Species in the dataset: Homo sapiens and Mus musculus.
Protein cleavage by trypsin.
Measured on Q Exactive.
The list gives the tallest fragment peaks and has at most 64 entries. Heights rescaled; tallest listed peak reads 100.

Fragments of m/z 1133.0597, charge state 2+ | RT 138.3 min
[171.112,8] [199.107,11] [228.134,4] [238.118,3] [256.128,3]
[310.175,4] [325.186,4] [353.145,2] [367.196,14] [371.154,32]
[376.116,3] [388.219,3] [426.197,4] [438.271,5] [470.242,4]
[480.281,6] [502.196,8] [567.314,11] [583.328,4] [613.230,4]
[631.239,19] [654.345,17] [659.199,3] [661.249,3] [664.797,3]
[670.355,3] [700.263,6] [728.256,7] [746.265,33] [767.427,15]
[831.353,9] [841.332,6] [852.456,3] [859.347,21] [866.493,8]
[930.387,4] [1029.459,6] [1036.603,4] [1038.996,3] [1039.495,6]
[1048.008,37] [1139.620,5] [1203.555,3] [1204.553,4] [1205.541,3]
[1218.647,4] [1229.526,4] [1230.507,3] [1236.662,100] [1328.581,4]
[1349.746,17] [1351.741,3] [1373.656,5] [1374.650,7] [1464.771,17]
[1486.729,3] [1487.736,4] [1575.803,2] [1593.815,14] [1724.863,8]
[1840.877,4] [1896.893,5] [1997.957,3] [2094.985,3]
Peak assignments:
171.112	b2
199.107	int. PT
238.118	int. PTG-H2O
256.128	int. PTG
310.175	y2
367.196	y3
371.154	int. PTGD
376.116	int. DME
470.242	int. PCGLV
480.281	y4
502.196	int. PTGDM
567.314	y5
583.328	int. PCGLVL
631.239	int. PTGDME
654.345	y6
767.427	y7
866.493	y8
1029.459	b10
1036.603	y10
1038.996	y20-H2O(2+)
1039.495	y20-NH3(2+)
1048.008	y20(2+)
1139.620	y11
1218.647	y12-H2O
1229.526	b12
1236.662	y12
1349.746	y13
1464.771	y14
1575.803	y15-H2O
1593.815	y15
1724.863	y16
1896.893	y18
1997.957	y19
2094.985	y20
Best hit: AVPTGDMEDLPCGLVLSSIGYK 0.99
Molecular formula: C99H161N23O33S2 | Calculated monoisotopic mass: 2264.1069 Da | Explained intensity: 71% | Bond coverage: 17 of 21 | Protein: NADPH:adrenodoxin oxidoreductase, mitochondrial (FDXR, P22570) | Residues: 342-363 | Order not fixed by the main ion series: A1-V2, G5-D6, G13-L14, Y21-K22